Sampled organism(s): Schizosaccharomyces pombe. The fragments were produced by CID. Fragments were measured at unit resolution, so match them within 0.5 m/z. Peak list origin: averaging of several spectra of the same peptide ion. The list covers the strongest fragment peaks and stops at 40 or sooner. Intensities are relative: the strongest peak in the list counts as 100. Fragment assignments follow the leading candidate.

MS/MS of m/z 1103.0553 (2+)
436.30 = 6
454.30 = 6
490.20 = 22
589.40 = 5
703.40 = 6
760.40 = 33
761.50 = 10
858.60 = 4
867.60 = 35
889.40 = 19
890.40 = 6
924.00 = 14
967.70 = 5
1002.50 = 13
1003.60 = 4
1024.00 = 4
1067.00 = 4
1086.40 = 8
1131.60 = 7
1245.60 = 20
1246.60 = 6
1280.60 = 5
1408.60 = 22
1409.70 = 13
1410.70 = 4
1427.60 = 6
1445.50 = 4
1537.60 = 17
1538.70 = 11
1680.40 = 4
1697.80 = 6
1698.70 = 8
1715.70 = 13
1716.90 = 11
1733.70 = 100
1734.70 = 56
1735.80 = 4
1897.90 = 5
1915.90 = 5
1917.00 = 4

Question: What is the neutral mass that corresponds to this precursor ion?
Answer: 2204.096 Da, where the mass equals 2 times (m/z − 1.00728).

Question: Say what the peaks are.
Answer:
490.20 → y4
589.40 → y5 +V
703.40 → y6 +N
760.40 → y7 +G
889.40 → y8 +E
1002.50 → y9 +L
1131.60 → y10 +E
1245.60 → y11 +N
1408.60 → y12 +Y
1537.60 → y13 +E
1733.70 → y15 +PV
867.60 → y15^2+
924.00 → y16^2+ +L
967.70 → y17^2+ +S
1024.00 → y18^2+ +L
454.30 → b5-18
1427.60 → b13-18
1697.80 → b16-18
1698.70 → b16-17
1897.90 → b18-18
1715.70 → b16 or y15-18
761.50 → y7 isotope
890.40 → y8 isotope
1003.60 → y9 isotope
1246.60 → y11 isotope
1409.70 → y12 isotope
1538.70 → y13 isotope
1734.70 → y15 isotope

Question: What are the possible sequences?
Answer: GTLSLPVEYNELEGNVSIDR
Estimated confidence: high, 99%

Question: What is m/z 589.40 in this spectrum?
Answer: The annotation at m/z 589.40 is y5, which stands for the last 5 residues (VSIDR), charge 1+.

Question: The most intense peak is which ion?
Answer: m/z 1733.70 is due to y15, that is, the last 15 residues (PVEYNELEGNVSIDR), charge 1+.